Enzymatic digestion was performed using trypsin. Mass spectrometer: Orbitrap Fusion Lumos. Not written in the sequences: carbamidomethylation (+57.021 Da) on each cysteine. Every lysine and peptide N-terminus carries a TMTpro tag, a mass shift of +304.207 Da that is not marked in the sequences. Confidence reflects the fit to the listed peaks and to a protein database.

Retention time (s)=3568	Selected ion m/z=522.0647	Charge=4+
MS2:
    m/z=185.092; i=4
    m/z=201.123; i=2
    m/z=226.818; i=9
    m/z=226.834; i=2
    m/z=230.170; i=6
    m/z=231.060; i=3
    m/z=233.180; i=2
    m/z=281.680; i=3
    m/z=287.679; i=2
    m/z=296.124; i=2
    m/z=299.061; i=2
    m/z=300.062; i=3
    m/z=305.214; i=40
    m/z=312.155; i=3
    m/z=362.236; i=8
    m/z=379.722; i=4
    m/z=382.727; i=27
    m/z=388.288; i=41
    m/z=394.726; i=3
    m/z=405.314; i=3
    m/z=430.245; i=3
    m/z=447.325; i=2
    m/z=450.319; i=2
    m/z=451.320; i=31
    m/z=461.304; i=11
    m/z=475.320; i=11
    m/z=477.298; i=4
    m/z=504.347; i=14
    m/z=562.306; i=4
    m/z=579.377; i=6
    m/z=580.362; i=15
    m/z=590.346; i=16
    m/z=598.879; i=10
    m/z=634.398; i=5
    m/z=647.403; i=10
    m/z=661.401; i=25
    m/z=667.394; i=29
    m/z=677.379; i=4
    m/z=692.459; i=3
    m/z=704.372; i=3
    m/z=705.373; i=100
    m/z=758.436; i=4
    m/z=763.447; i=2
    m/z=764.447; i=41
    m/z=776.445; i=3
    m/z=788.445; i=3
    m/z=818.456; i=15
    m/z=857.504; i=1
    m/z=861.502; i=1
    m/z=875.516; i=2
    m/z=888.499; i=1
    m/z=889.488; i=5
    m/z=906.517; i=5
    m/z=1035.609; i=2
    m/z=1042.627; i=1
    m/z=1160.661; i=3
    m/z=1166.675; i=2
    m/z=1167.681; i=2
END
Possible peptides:
#1 GLDDLAKPSEK - 99%
PTMs: only the fixed ones
Intensity explained: 72%
Bond coverage: 10 of 10
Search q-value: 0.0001
Residues whose order the peaks leave open: none
Annotation: 451.320 [y1 +K], 580.362 [y2 +E], 667.394 [y3 +S], 764.447 [y4 +P], 382.727 [y4 2+], 598.879 [y5 2+ +K], 634.398 [y6 2+ +A], 362.236 [b1 +G], 475.320 [b2 +L], 590.346 [b3 +D], 705.373 [b4 +D], 818.456 [b5 +L], 889.488 [b6 +A], 661.401 [b7 2+ +K], 281.680 [y2-H2O 2+], 447.325 [a2], 677.379 [a4], 861.502 [a6], 185.092 [int. PS], 231.060 [int. DD], 504.347 [int. AK], 305.214 [tag ion]